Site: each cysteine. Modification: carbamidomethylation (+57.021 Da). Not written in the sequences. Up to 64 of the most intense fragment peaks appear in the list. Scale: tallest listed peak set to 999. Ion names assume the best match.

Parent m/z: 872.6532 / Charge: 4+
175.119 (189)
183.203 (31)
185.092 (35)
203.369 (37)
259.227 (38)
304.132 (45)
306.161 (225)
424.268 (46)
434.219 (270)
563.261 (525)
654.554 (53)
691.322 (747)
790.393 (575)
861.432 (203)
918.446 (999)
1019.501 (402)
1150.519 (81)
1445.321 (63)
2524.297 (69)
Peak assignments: {"y1": 175.119, "int. AMT": 304.132, "y2": 306.161, "y3": 434.219, "y4": 563.261, "y5": 691.322, "y6": 790.393, "y7": 861.432, "y8": 918.446, "y9": 1019.501, "y10": 1150.519}
Sequence: EPMNFVHLTHIGSGEM[Oxidation]GAGDGLAMTGAVQEQMR, 40%; or EPM[Oxidation]NFVHLTHIGSGEMGAGDGLAMTGAVQEQMR, 40%; or EPMNFVHLTHIGSGEMGAGDGLAM[Oxidation]TGAVQEQMR, 10%
Same sequence; the site is what is uncertain.
Protein: CDC42 small effector protein 1 (CDC42SE1, Q9NRR8)
Protein positions: 32-64
Organism: Homo sapiens
Measured neutral mass: 3486.584 Da

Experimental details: Species: Homo sapiens. Fragmentation was carried out by HCD.